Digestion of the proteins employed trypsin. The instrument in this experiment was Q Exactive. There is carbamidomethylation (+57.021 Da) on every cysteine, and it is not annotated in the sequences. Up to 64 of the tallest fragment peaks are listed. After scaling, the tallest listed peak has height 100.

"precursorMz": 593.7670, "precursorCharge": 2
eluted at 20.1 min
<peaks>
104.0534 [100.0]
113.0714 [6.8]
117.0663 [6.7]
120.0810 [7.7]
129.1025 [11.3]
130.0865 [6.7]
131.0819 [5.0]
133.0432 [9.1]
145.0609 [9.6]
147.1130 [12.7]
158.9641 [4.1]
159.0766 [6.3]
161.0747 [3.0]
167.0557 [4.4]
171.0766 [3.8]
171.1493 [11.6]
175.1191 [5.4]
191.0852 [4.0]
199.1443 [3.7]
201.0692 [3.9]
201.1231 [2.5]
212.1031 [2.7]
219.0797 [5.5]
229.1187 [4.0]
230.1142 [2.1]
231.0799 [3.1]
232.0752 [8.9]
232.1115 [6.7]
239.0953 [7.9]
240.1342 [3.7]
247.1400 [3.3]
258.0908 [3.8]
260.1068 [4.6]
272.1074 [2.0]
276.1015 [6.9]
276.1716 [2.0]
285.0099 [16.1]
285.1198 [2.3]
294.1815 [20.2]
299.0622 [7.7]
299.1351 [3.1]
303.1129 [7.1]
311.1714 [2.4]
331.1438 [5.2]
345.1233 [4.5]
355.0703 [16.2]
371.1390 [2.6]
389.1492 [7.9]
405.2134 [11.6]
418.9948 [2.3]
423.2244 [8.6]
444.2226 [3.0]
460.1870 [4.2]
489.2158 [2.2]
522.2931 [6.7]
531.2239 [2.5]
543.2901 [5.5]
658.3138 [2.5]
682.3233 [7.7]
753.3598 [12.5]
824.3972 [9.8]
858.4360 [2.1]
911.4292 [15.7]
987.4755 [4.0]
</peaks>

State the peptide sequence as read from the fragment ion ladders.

The neutral mass calculated from the precursor m/z 593.7670 and charge 2+ is 1185.519 Da.

y series | from C-terminus | start H2O + H+ (19.018):
y1 147.1130: +128.0952 = K
y2 294.1815: +147.0685 = F
y3 423.2244: +129.0429 = E
y4 522.2931: +99.0687 = V
y5 682.3233: +160.0302 = C(+57.02)
y6 753.3598: +71.0365 = A
y7 824.3972: +71.0374 = A
y8 911.4292: +87.0320 = S
Delta (MH+ - last y): 275.10 = a gap (could be M(+15.99) + Q, in either order)

Reading the b ions from the N-terminus, with a proton (1.007) as the start:
b2 145.0609: +144.0536 = a gap (could be G + S, in either order)
b3 276.1015: +131.0406 = M

Putting the steps together: [144.0536]MSAACVEFK. This is not a full sequence.

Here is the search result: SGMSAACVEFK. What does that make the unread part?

Gap 144.0536 -> SG (144.053)
Total: 1185.516 Da calculated, 1185.519 Da from the precursor.

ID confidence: high
Fragment ions:
104.0534,imm. M
294.1815,y2
911.4292,y8
147.1130,y1
753.3598,y6
405.2134,y3-H2O
129.1025,y1-H2O
824.3972,y7
145.0609,b2
133.0432,imm. C(cam)
232.0752,internal-AC
423.2244,y3
389.1492,internal-CVE
120.0810,imm. F
682.3233,y5
303.1129,internal-AAC
276.1015,b3
117.0663,a2
232.1115,internal-CV-CO
522.2931,y4
130.0865,y1-NH3
159.0766,internal-SA
219.0797,internal-MS
331.1438,internal-ACV
131.0819,internal-SA-CO
260.1068,internal-CV
345.1233,b4-H2O
460.1870,internal-ACVE
191.0852,internal-MS-CO
229.1187,internal-VE
201.0692,internal-MS-H2O
258.0908,b3-H2O
212.1031,internal-SAA-H2O
371.1390,internal-CVE-H2O
201.1231,internal-VE-CO
230.1142,internal-SAA
276.1716,y2-H2O